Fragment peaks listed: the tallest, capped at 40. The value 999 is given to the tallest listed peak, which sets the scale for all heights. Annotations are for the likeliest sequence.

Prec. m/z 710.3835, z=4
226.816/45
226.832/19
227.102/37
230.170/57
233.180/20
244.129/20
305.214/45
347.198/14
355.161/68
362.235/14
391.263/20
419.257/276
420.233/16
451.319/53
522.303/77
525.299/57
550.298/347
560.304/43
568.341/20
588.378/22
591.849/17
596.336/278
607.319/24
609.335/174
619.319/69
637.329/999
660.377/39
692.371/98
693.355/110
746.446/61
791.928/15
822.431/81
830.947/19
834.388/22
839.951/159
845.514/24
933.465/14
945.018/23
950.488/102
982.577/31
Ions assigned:
596.336: b3
839.951: y12^2+
950.488: b6
822.431: b5
355.161: int. PEQ
746.446: y4
525.299: b2
451.319: y1
305.214: tag ion
560.304: y12^3+
660.377: y9^2+
982.577: y6
845.514: y5
945.018: y14^2+
588.378: y2
568.341: a3
830.947: y12-18^2+
591.849: y8^2+
933.465: b6-17
362.235: b1
Peptide call: [+304.2071]-GYAPEQPIPFDHSLHVGTHK[+304.2071] (almost certain, 99%)
PTMs: a TMTpro tag on the N-terminus and a TMTpro tag on K20
Calculated mass: 2837.5110 Da
Bond coverage: 13 of 19
Source protein: Cytochrome c3 (Bd1607, Q6MMM0)
Organism: Bdellovibrio bacteriovorus

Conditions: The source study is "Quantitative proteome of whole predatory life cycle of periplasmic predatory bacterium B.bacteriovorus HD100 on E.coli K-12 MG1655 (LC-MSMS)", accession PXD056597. In terms of species, the sample is from Bdellovibrio bacteriovorus HD100. Sample conditions: strain: HD100 and K-12 MG1655; material: cell pellet; genotype: wild type; medium: Ca/HEPES buffer. The proteins underwent trypsin digestion. Instrument used: Orbitrap Fusion Lumos.